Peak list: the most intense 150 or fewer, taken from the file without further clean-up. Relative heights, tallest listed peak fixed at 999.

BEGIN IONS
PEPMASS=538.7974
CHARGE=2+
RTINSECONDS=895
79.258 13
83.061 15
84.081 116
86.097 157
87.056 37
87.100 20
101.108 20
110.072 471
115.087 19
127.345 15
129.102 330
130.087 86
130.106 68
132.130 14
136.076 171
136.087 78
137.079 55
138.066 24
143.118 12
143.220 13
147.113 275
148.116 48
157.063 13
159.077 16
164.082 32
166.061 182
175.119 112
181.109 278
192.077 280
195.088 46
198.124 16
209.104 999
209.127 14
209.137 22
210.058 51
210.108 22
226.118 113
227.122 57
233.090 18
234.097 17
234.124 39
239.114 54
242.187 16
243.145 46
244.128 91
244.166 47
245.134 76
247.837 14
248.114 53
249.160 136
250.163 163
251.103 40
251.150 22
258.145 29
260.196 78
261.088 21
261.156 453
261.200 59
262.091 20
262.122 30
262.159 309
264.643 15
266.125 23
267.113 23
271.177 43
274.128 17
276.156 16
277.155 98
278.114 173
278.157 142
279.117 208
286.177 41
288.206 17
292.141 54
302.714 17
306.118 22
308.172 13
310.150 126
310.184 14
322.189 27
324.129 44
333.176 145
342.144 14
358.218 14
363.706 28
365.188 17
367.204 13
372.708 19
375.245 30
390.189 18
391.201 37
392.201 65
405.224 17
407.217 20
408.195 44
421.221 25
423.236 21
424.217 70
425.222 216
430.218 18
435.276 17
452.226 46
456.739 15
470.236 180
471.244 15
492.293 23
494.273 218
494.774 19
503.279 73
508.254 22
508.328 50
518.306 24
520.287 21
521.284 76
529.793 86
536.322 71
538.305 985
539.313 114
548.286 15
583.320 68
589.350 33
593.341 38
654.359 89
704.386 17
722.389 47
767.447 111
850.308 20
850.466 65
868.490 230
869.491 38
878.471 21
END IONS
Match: AHTLALHGEK, confident
Mods: none; Formula: C47H77N15O14; Mass error: +2.6 ppm; Matched intensity: 44%; Organism: Caenorhabditis elegans; Order not shown by the fragments: none
Peak annotations:
m/z 147.113: y1 +K
m/z 276.156: y2 +E
m/z 333.176: y3 +G
m/z 470.236: y4 +H
m/z 583.320: y5 +L
m/z 654.359: y6 +A
m/z 767.447: y7 +L
m/z 868.490: y8 +T
m/z 503.279: y9(2+) +H
m/z 209.104: b2 +AH
m/z 310.150: b3 +T
m/z 423.236: b4 +L
m/z 494.273: b5 +A
m/z 372.708: b7(2+) +LH
m/z 129.102: y1-H2O
m/z 130.087: y1-NH3
m/z 258.145: y2-H2O
m/z 452.226: y4-H2O
m/z 292.141: b3-H2O
m/z 405.224: b4-H2O
m/z 589.350: b6-H2O
m/z 363.706: b7-H2O(2+)
m/z 456.739: b9-H2O(2+)
m/z 181.109: a2
m/z 529.793: parent-H2O(2+)
m/z 195.088: HG internal
m/z 239.114: HT internal
m/z 251.150: LH internal
m/z 286.177: TLA internal
m/z 306.118: HGE-H2O internal
m/z 308.172: LHG internal
m/z 322.189: ALH internal
m/z 324.129: HGE internal
m/z 435.276: LALH internal
m/z 84.081: immonium K-NH3
m/z 86.097: immonium L/I
m/z 101.108: immonium K
m/z 110.072: immonium H
m/z 87.100: immonium L/I M+1
m/z 130.106: y1-H2O M+1
m/z 148.116: y1 M+1
m/z 471.244: y4 M+1
m/z 869.491: y8 M+1

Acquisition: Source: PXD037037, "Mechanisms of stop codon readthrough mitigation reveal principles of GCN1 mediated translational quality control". Species listed for the study: Caenorhabditis elegans and Homo sapiens. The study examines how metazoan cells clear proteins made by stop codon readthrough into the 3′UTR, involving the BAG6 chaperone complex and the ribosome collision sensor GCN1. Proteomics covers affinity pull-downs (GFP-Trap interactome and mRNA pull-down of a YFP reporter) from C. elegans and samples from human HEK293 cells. Proteins were cut into peptides with trypsin. Instrument and fragmentation method: Q Exactive HF, HCD.